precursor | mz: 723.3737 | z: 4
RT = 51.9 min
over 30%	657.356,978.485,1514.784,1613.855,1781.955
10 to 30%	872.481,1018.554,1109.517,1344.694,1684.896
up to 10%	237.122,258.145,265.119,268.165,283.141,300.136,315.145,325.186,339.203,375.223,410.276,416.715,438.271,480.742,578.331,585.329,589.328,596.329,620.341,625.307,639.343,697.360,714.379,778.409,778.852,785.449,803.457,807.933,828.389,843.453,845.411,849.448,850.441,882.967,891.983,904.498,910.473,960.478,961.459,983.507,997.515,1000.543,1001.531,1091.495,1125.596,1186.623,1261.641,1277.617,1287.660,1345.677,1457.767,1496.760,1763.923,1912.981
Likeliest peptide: TYKLNTGAEMPAVGLGTWQSKPGQVEK
Certainty: 99%
Share of listed intensity explained: 83%
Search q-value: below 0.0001
Protein match: NADP-dependent oxidoreductase domain-containing protein (SMACR_01090, A0A8S8ZGU4)
Residues: 34-60
Residues the ladder does not order: T1-Y2, K3-N5, T6-G7, P22-Q24, V25-K27
Fragment annotation: y3 375.223 | y6 657.356 | y7 785.449 | y8 872.481 | y9 1000.543 | y10 1186.623 | y11 1287.660 | y12 1344.694 | y13 1457.767 | y14 1514.784 | y15 1613.855 | y16 1684.896 | y17 1781.955 | y18 1912.981 | b2 265.119 | b5 620.341 | b7 778.409 | b8 849.448 | b9 978.485 | b10 1109.517 | b12 1277.617 | y2-H2O 258.145 | y6-H2O 639.343 | y9-NH3 983.507 | y14-H2O 1496.760 | y17-H2O 1763.923 | y17-NH3++ 882.967 | b8-NH3++ 416.715 | b9-H2O 960.478 | b9-NH3 961.459 | b9-H2O++ 480.742 | a2 237.122 | PAV internal 268.165 | PGQ internal 283.141 | MPA internal 300.136 | WQ internal 315.145 | PAVG internal 325.186 | PAVGL internal 438.271

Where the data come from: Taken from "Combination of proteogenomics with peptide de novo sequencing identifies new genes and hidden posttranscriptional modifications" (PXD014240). Organism(s): Sordaria macrospora. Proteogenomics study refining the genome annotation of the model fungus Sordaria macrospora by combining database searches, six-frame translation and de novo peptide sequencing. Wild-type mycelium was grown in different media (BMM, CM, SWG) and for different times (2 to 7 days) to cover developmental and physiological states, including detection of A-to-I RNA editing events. Sample conditions: strain: R19027 (wild type); genotype: wild type; genome: PRJNA391581; material: mycelium; time: 7 days; medium: BMM liquid medium; method: trypsin digestion, pH 8. Protease used: trypsin.